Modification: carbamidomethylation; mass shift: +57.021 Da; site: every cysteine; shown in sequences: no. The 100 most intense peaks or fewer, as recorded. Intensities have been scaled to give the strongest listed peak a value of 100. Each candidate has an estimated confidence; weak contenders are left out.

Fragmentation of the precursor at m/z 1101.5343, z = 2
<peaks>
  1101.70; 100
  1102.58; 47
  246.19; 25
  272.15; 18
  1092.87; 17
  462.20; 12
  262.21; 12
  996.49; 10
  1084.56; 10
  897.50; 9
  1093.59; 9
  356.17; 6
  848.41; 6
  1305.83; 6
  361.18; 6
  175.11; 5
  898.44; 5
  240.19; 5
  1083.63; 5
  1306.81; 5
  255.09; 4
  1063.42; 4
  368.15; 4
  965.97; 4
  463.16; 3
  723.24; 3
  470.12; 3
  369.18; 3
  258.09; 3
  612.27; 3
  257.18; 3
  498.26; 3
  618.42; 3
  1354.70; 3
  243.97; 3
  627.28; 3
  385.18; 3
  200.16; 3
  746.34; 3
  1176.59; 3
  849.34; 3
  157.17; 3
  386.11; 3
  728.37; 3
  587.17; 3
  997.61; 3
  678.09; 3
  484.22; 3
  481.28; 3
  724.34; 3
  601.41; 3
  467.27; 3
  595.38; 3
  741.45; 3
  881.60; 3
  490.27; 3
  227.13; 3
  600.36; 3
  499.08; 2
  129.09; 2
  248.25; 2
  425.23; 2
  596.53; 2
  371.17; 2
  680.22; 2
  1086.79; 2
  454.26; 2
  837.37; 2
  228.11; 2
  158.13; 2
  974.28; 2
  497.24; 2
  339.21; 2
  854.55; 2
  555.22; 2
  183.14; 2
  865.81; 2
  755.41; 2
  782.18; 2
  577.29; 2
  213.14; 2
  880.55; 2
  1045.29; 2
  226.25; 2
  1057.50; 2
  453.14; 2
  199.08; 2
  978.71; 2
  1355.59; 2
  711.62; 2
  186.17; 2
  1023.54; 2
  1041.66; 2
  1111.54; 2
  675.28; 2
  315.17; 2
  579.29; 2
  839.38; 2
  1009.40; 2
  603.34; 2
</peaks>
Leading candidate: RDPEVGKDELSKPSSDAESR
ID confidence: 99%
Other possibilities: none found
Modified residues: none
Chemical formula: C89H148N28O37
Calculated monoisotopic mass: 2201.0560 Da
Error: -0.9 ppm
Bonds covered: 12 of 19
Protein: Transforming acidic coiled-coil-containing protein 2 (TACC2, O95359)
Location: 606-625
Order not shown by the fragments: V5-D8, S11-K12, P13-S15, A17-E18
Explained peaks:
mz,ion
129.09,a1
157.17,y1-H2O
175.11,y1
255.09,b2-NH3
262.21,y2
272.15,b2
369.18,b3
462.20,y4
463.16,y4 iso1
481.28,b4-NH3
498.26,b4
577.29,y5
579.29,b5-H2O
848.41,y8
849.34,y8 iso1
880.55,b8-NH3
897.50,b8
898.44,b8 iso1
965.97,y18^2+
1009.40,b9-NH3
1023.54,y19^2+
1063.42,y10
1092.87,precursor-H2O^2+
1111.54,a10
1176.59,y11
1354.70,b12
1355.59,b12 iso1

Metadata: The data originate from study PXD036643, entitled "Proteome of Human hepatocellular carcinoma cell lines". Sample origin: Homo sapiens. Recorded for this sample: run type: fraction series; strain: HCCLM3; material: cultured cells; health: hepatocellular carcinoma; medium: DMEM with 10% fetal bovine serum; extract: whole-cell lysate tryptic peptides, high-pH reversed-phase fractionated; fraction: 1. The proteins underwent trypsin digestion. Note that the data were acquired on Q Exactive HF with HCD fragmentation. The fragment scans are low resolution (about ±0.5 m/z).